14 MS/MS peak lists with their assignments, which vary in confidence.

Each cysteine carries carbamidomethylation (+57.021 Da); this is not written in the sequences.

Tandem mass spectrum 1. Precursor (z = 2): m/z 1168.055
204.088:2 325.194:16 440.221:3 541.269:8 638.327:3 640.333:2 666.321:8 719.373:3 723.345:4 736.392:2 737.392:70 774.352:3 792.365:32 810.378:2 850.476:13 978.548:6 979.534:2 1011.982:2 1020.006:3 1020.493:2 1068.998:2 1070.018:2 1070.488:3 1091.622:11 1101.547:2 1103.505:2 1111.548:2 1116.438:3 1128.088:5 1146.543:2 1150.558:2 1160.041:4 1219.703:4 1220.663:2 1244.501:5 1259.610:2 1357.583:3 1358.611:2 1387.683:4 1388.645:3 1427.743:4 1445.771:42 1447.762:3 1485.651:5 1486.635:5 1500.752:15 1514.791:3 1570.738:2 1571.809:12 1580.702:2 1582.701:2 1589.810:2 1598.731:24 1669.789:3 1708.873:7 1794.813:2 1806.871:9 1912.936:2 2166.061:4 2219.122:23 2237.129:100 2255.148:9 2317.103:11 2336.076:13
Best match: VVNTDHGS[Phospho]PEQLQIPVTDSGR[Label:13C(6)]
Certainty: 0.99
Runners-up: none close
Matched intensity: 60%
Ions assigned:
- 325.194: y(3)
- 440.221: y(4)
- 541.269: y(5)
- 638.327: a(6)
- 640.333: y(6)
- 666.321: b(6)
- 719.373: y(7)-H2O
- 723.345: b(7)
- 737.392: y(7)
- 792.365: b(8)-H3PO4
- 850.476: y(8)
- 978.548: y(9)
- 1011.982: y(18)++
- 1020.006: y(19)-H3PO4++
- 1068.998: y(19)++
- 1091.622: y(10)
- 1116.438: b(10)
- 1244.501: b(11)
- 1259.610: b(12)-H3PO4
- 1357.583: b(12)
- 1387.683: b(13)-H3PO4
- 1427.743: y(13)-H2O
- 1445.771: y(13)
- 1485.651: b(13)
- 1500.752: b(14)-H3PO4
- 1514.791: y(14)-H3PO4
- 1570.738: a(14)
- 1571.809: y(15)-H3PO4
- 1580.702: b(14)-H2O
- 1598.731: b(14)
- 1669.789: y(15)
- 1708.873: y(16)-H3PO4
- 1806.871: y(16)
- 1912.936: b(18)-H3PO4

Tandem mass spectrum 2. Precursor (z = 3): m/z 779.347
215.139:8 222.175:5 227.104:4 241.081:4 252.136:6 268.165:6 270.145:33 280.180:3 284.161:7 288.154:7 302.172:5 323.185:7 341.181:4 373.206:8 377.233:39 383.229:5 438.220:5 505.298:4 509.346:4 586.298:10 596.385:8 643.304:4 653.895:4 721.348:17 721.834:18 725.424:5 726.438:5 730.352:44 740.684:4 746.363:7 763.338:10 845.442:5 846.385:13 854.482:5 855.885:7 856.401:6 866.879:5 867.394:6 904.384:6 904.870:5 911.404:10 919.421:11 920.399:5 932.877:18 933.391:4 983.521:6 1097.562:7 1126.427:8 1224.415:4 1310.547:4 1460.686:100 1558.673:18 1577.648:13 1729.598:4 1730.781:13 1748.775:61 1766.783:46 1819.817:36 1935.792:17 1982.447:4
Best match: VSTLAGPSS[Phospho]DDENEEESK[Label:2H(4)]PEK[Label:2H(4)]
Certainty: 0.90
Runners-up: VSTLAGPS[Phospho]SDDENEEESK[Label:2H(4)]PEK[Label:2H(4)] (0.10)
Too few site-determining ions to place the modification firmly.
Matched intensity: 33%
Ions assigned for the first candidate:
- 270.145: b(3)-H2O
- 280.180: y(2)
- 284.161: int STL-H2O
- 288.154: b(3)
- 302.172: int STL
- 373.206: int STLA
- 377.233: y(3)
- 383.229: b(4)-H2O
- 509.346: y(4)
- 596.385: y(5)
- 725.424: y(6)
- 763.338: y(13)-H3PO4++
- 854.482: y(7)
- 904.384: y(15)++
- 919.421: y(17)-H3PO4++
- 932.877: y(16)++
- 983.521: y(8)
- 1097.562: y(9)
- 1766.783: y(16)-H3PO4
- 1935.792: y(17)

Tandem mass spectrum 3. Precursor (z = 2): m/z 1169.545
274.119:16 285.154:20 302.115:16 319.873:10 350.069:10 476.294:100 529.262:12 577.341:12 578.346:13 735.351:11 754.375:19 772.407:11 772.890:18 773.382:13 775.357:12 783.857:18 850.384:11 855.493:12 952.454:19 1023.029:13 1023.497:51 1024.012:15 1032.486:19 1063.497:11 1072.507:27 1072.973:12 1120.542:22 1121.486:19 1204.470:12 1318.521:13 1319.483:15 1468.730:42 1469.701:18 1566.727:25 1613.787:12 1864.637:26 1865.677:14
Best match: GSLAEAVGSPPPAAT[Phospho]PT[Phospho]PTPPTR[Label:13C(6)]
Certainty: 0.50
Runners-up: GSLAEAVGSPPPAAT[Phospho]PTPT[Phospho]PPTR[Label:13C(6)] (0.05); none of these (0.45)
Too few site-determining ions to place the modification firmly.
Ions assigned for the first candidate:
- 476.294: y(4)
- 529.262: b(6)
- 577.341: y(5)
- 754.375: b(9)-H2O
- 783.857: y(14)++
- 952.454: y(8)
- 1468.730: y(14)-H3PO4

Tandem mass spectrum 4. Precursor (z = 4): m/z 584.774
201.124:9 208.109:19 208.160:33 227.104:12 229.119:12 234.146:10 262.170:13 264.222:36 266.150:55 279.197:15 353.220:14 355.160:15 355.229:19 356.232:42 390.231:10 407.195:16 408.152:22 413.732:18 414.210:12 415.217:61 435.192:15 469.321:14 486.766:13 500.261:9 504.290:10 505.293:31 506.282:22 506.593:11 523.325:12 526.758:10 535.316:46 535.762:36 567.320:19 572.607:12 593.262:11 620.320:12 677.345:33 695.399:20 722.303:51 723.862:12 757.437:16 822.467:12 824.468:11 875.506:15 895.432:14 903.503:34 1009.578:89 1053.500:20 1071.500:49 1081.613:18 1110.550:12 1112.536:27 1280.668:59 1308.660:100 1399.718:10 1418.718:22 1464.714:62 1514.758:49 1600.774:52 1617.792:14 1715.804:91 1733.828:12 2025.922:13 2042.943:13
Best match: GDR[Label:13C(6)]EEEVER[Label:13C(6)]PVSS[Phospho]PGDPEQK[Label:2H(4)]
Certainty: 0.65
Runners-up: GDR[Label:13C(6)]EEEVER[Label:13C(6)]PVS[Phospho]SPGDPEQK[Label:2H(4)] (0.25)
Too few site-determining ions to place the modification firmly.
Ions assigned for the first candidate:
- 262.170: y(2)-NH3
- 279.197: y(2)
- 355.160: int PEQ
- 390.231: y(3)-H2O
- 407.195: int DR[Label:13C(6)]E
- 505.293: y(4)
- 593.262: b(5)
- 620.320: y(5)
- 677.345: y(6)
- 722.303: b(6)
- 1112.536: b(9)
- 1280.668: a(11)
- 1308.660: b(11)
- 1464.714: b(13)-H3PO4
- 1733.828: b(16)-H3PO4

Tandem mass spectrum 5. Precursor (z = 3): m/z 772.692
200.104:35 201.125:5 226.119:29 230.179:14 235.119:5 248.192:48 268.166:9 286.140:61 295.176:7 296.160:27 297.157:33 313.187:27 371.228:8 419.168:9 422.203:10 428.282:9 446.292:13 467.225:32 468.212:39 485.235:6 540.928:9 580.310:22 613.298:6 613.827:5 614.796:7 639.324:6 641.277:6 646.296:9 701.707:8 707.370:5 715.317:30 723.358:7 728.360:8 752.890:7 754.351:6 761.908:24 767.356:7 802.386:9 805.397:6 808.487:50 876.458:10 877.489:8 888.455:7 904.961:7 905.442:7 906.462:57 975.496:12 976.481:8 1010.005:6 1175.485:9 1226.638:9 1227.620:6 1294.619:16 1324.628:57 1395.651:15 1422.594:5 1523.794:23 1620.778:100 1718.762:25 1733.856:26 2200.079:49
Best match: QALGDIPQAPHDS[Phospho]PPVS[Phospho]PTPK[Label:2H(4)]
Certainty: 0.95
Runners-up: none close
Matched intensity: 71%
Ions assigned:
- 200.104: b(2)
- 226.119: int PQ
- 230.179: y(2)-H2O
- 235.119: int PH
- 248.192: y(2)
- 286.140: int LGD
- 295.176: b(3)-H2O
- 296.160: b(3)-NH3
- 297.157: int PQA
- 313.187: b(3)
- 428.282: y(4)-H2O
- 446.292: y(4)
- 467.225: b(5)-H2O
- 468.212: b(5)-NH3
- 485.235: b(5)
- 580.310: b(6)-H2O
- 613.298: y(5)
- 646.296: int PQAPHD
- 808.487: y(8)-H3PO4
- 876.458: b(9)-H2O
- 888.455: y(8)-H2O
- 906.462: y(8)
- 975.496: y(9)-H3PO4
- 1010.005: y(19)-H3PO4++
- 1324.628: y(12)-H3PO4
- 1395.651: y(13)-H3PO4
- 1422.594: y(12)
- 1620.778: y(15)-H3PO4
- 1718.762: y(15)
- 1733.856: y(16)-H3PO4

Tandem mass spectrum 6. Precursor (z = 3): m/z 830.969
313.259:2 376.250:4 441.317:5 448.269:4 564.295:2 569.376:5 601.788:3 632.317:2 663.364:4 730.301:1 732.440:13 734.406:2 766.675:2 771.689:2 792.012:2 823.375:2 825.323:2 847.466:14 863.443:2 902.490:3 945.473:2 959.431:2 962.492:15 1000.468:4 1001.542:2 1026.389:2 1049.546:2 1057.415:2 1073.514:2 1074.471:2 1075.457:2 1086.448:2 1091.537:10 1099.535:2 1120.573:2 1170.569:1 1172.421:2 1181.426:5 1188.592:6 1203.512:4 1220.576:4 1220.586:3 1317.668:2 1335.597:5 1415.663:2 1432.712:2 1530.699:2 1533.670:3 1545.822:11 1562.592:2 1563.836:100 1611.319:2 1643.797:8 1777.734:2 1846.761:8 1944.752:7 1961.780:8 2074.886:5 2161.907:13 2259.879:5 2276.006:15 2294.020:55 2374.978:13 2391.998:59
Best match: DWDKES[Phospho]DGPDDSRPESASDSDT
Certainty: 0.25
Runners-up: DGDHVCSPTGPASSS[Phospho]GEDDDEDR[Label:13C(6)] (0.10); DGDHVCSPTGPASS[Phospho]SGEDDDEDR[Label:13C(6)] (0.10); none of these (0.55)
Ions assigned for the first candidate: none made

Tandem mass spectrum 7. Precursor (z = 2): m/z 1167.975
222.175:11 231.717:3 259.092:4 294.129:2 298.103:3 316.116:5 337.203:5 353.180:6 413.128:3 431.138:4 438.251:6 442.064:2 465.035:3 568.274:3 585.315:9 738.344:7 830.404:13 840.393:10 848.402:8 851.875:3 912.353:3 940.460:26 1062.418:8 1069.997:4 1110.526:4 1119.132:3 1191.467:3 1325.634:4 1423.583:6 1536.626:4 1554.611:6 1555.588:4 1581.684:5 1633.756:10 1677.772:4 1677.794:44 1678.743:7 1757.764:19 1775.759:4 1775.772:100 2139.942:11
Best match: EDGEEPPGTSQTS[Phospho]PEEFTDAK[Label:2H(4)]
Certainty: 0.85
Runners-up: EDGEEPPGTSQT[Phospho]SPEEFTDAK[Label:2H(4)] (0.10)
Too few site-determining ions to place the modification firmly.
Matched intensity: 72%
Ions assigned for the first candidate:
- 222.175: y(2)
- 259.092: int EE
- 298.103: int GEE-H2O
- 316.116: int GEE
- 337.203: y(3)
- 353.180: int PPGT
- 413.128: b(4)-H2O
- 431.138: b(4)
- 438.251: y(4)
- 568.274: int PPGTSQ
- 585.315: y(5)
- 912.353: b(9)
- 940.460: y(8)
- 1110.526: y(10)-H3PO4
- 1191.467: y(10)-NH3
- 1325.634: y(12)-H3PO4
- 1423.583: y(12)
- 1581.684: y(14)
- 1677.794: y(16)-H3PO4
- 1678.743: y(15)
- 1757.764: y(16)-H2O
- 1775.772: y(16)

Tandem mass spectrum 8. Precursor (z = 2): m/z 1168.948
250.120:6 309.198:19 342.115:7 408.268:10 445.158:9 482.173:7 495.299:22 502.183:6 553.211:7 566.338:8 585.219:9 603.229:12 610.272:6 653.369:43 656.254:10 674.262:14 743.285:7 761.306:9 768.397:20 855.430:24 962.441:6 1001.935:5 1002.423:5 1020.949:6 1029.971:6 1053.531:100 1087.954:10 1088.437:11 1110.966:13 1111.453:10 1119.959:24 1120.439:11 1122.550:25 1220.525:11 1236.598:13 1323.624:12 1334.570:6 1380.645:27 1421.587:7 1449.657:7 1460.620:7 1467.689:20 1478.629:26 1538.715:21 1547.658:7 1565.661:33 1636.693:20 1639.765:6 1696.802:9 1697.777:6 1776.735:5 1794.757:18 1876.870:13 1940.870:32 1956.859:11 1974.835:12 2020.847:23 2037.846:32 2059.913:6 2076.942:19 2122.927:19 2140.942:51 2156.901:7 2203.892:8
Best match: MS[Phospho]PM[Oxidation]GTASGSNS[Phospho]PTSDSASVQR[Label:13C(6)]
Certainty: 0.85
Runners-up: M[Oxidation]S[Phospho]PMGTASGSNS[Phospho]PTSDSASVQR[Label:13C(6)] (0.15)
Too few site-determining ions to place the modification firmly.
Matched intensity: 66%
Ions assigned for the first candidate:
- 309.198: y(2)
- 408.268: y(3)
- 445.158: b(4)-H3PO4
- 495.299: y(4)
- 502.183: b(5)-H3PO4
- 566.338: y(5)
- 603.229: b(6)-H3PO4
- 653.369: y(6)
- 674.262: b(7)-H3PO4
- 761.306: b(8)-H3PO4
- 768.397: y(7)
- 855.430: y(8)
- 1053.531: y(10)
- 1119.959: p-H3PO4++
- 1122.550: y(11)-H3PO4
- 1220.525: y(11)
- 1236.598: y(12)-H3PO4
- 1323.624: y(13)-H3PO4
- 1334.570: y(12)
- 1380.645: y(14)-H3PO4
- 1421.587: y(13)
- 1460.620: y(14)-H2O
- 1467.689: y(15)-H3PO4
- 1478.629: y(14)
- 1538.715: y(16)-H3PO4
- 1547.658: y(15)-H2O
- 1565.661: y(15)
- 1636.693: y(16)
- 1639.765: y(17)-H3PO4
- 1696.802: y(18)-H3PO4
- 1776.735: y(18)-H2O
- 1794.757: y(18)
- 1940.870: y(20)-H3PO4
- 2020.847: y(20)-H2O

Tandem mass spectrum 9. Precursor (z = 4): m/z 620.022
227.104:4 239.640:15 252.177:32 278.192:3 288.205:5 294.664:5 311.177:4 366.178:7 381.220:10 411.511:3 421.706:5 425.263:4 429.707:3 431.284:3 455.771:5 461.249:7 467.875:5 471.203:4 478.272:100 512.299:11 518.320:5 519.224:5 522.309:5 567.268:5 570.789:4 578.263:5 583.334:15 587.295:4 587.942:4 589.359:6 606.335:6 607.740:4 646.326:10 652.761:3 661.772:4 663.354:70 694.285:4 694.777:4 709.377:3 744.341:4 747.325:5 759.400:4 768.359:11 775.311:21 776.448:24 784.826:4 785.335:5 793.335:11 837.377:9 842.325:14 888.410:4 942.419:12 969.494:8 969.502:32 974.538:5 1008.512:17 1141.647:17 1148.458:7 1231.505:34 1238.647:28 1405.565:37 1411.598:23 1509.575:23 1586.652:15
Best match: SS[Phospho]PVNNHHSPGQT[Phospho]PTLGQPEAR[Label:13C(6)]
Certainty: 0.40
Runners-up: SSPVNNHHS[Phospho]PGQT[Phospho]PTLGQPEAR[Label:13C(6)] (0.30); S[Phospho]SPVNNHHSPGQT[Phospho]PTLGQPEAR[Label:13C(6)] (0.15); none of these (0.15)
Too few site-determining ions to place the modification firmly.
Ions assigned for the first candidate:
- 227.104: int PE
- 239.640: y(4)++
- 252.177: y(2)
- 294.664: y(5)-H2O++
- 381.220: y(3)
- 461.249: y(4)-NH3
- 478.272: y(4)
- 606.335: y(5)
- 646.326: y(6)-NH3
- 652.761: b(12)-H2O++
- 661.772: b(12)++
- 663.354: y(6)
- 842.325: b(15)-H2O++
- 942.419: b(9)-H3PO4
- 974.538: y(9)
- 1405.565: b(13)-H3PO4

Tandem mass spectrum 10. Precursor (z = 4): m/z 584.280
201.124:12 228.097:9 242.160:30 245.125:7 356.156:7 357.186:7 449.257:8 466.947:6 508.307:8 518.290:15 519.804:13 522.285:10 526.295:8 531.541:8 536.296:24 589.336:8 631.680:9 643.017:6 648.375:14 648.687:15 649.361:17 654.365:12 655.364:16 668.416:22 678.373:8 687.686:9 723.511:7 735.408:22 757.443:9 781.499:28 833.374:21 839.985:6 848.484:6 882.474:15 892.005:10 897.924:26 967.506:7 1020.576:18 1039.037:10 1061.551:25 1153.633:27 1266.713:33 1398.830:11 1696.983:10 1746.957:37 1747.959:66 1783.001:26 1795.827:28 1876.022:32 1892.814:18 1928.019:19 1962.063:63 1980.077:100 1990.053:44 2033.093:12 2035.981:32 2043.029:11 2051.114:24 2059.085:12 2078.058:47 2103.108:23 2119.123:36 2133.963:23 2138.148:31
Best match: SAS[Phospho]QSS[Phospho]LDK[Label:2H(4)]LDQELK[Label:2H(4)]EQQK[Label:2H(4)]
Certainty: 0.40
Runners-up: S[Phospho]ASQSS[Phospho]LDK[Label:2H(4)]LDQELK[Label:2H(4)]EQQK[Label:2H(4)] (0.40); S[Phospho]ASQS[Phospho]SLDK[Label:2H(4)]LDQELK[Label:2H(4)]EQQK[Label:2H(4)] (0.05); SAS[Phospho]QS[Phospho]SLDK[Label:2H(4)]LDQELK[Label:2H(4)]EQQK[Label:2H(4)] (0.05)
Too few site-determining ions to place the modification firmly.
Ions assigned for the first candidate:
- 228.097: b(3)-H3PO4
- 356.156: b(4)-H3PO4
- 466.947: y(11)+++
- 518.290: y(4)-H2O
- 519.804: y(8)++
- 536.296: y(4)
- 668.416: y(5)
- 781.499: y(6)
- 848.484: y(14)-H3PO4++
- 892.005: y(15)-H3PO4++
- 1153.633: y(9)
- 1266.713: y(10)
- 1398.830: y(11)
- 1783.001: y(15)-H3PO4
- 2078.058: y(17)-H3PO4

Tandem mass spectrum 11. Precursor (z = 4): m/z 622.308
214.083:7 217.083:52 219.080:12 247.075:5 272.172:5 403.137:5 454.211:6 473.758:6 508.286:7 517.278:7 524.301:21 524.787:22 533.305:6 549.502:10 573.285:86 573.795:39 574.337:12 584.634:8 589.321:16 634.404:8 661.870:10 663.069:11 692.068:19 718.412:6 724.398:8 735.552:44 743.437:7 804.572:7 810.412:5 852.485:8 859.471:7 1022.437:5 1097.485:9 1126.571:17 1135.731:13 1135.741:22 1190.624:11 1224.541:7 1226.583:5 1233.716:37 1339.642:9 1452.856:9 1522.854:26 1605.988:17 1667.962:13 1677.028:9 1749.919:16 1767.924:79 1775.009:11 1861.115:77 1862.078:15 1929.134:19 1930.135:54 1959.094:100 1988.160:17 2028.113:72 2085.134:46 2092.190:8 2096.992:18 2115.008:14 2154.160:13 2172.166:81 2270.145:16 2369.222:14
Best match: SESGS[Phospho]PSAGGHSK[Label:2H(4)]PPHS[Phospho]PLVLK[Label:2H(4)]R[Label:13C(6)]
Certainty: 0.75
Runners-up: SES[Phospho]GSPSAGGHSK[Label:2H(4)]PPHS[Phospho]PLVLK[Label:2H(4)]R[Label:13C(6)] (0.10); none of these (0.15)
Too few site-determining ions to place the modification firmly.
Ions assigned for the first candidate:
- 217.083: b(2)
- 735.552: y(6)
- 804.572: y(7)-H3PO4
- 852.485: y(15)++
- 1022.437: b(20)-NH3++
- 1126.571: y(21)-H2O++
- 1135.731: y(10)-H3PO4
- 1233.716: y(10)
- 1452.856: y(12)
- 1605.988: y(15)-H3PO4
- 1677.028: y(16)-H3PO4
- 1775.009: y(16)
- 1861.115: y(18)-H3PO4
- 1959.094: y(18)
- 2028.113: y(19)-H3PO4
- 2085.134: y(20)-H3PO4
- 2172.166: y(21)-H3PO4
- 2270.145: y(21)

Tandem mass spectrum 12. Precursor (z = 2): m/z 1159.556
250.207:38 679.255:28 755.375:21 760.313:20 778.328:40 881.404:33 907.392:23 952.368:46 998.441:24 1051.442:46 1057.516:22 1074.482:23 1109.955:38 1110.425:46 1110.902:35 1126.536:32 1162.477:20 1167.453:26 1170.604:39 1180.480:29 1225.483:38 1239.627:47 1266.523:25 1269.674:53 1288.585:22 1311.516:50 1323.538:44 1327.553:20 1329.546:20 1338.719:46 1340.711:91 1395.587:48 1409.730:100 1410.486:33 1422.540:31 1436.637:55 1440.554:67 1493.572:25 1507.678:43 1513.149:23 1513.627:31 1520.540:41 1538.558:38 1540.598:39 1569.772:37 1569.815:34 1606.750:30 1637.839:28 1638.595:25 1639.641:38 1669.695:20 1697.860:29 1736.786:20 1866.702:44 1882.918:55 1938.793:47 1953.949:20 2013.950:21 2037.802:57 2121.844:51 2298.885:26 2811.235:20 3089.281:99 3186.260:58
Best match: QM[Oxidation]LATTSPALMNGSGQS[Phospho]PSVLK[Label:2H(4)]
Certainty: 0.30
Runners-up: T[Phospho]PLDVGTESTWEVEVVAHIR (0.20); QM[Oxidation]LATTSPALMNGSGQSPS[Phospho]VLK[Label:2H(4)] (0.10); none of these (0.40)
Ions assigned for the first candidate:
- 1288.585: y(12)
- 1569.772: y(15)
- 1938.793: b(19)-NH3

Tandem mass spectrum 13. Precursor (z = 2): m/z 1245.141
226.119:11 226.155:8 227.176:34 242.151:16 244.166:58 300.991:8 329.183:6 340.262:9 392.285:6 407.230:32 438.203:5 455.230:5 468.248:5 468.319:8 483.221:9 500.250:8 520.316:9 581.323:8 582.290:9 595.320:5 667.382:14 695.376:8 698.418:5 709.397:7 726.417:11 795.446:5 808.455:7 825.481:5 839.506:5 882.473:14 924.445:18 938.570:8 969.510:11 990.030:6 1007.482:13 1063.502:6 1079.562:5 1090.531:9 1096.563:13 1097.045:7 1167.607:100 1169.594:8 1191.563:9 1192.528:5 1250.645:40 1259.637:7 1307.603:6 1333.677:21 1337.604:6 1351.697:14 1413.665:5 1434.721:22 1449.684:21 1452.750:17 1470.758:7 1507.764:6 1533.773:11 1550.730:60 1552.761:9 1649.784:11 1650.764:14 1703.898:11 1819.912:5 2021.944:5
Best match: LIIQSNGLVTTT[Phospho]PTSSQFLYPK as its M+1 isotope
Certainty: 0.98
Runners-up: none close
Matched intensity: 62%
Ions assigned:
- 226.155: y(2)-H2O
- 227.176: b(2)
- 242.151: int IQ
- 244.166: y(2)
- 329.183: int IQS
- 340.262: b(3)
- 407.230: y(3)
- 468.319: b(4)
- 520.316: y(4)
- 667.382: y(5)
- 698.418: a(7)
- 709.397: b(7)-NH3
- 726.417: b(7)
- 795.446: y(6)
- 839.506: b(8)
- 882.473: y(7)
- 938.570: b(9)
- 969.510: y(8)
- 1167.607: y(10)
- 1250.645: y(11)-H3PO4
- 1351.697: y(12)-H3PO4
- 1449.684: y(12)
- 1452.750: y(13)-H3PO4
- 1550.730: y(13)
- 1649.784: y(14)
- 1819.912: y(16)

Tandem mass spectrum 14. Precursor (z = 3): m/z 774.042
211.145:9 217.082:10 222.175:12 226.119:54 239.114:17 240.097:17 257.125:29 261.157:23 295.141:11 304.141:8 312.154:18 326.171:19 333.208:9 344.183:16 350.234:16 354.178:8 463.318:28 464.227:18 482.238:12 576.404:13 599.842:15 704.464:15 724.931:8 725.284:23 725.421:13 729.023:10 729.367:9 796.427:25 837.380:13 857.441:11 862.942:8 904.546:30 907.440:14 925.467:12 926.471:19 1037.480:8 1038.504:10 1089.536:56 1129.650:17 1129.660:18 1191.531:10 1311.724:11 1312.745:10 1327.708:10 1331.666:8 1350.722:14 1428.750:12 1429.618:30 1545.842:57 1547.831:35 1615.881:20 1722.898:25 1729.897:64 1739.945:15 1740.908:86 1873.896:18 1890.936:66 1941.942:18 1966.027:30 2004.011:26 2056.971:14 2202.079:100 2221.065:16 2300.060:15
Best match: QQPQPSQTES[Phospho]PQEAQIIQAK[Label:2H(4)]
Certainty: 0.98
Runners-up: none close
Matched intensity: 28%
Ions assigned:
- 222.175: y(2)
- 239.114: b(2)-H2O
- 240.097: b(2)-NH3
- 257.125: b(2)
- 333.208: y(3)-NH3
- 350.234: y(3)
- 354.178: b(3)
- 463.318: y(4)
- 464.227: b(4)-H2O
- 482.238: b(4)
- 576.404: y(5)
- 599.842: y(11)-H3PO4++
- 704.464: y(6)
- 904.546: y(8)
- 1129.650: y(10)
- 1327.708: y(12)-H3PO4
- 1428.750: y(13)-H3PO4
- 1740.908: y(16)-H3PO4
- 1966.027: y(18)-H3PO4

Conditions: Species: Homo sapiens. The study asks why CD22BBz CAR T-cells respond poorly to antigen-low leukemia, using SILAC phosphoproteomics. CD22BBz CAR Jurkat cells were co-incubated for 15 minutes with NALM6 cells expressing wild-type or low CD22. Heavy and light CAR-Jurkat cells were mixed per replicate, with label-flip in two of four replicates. Proteins were proteolysed with trypsin. Mass spectrometer: Q Exactive HF-X. Processing: isotope clusters collapsed and converted to charge 1; other peaks left as measured.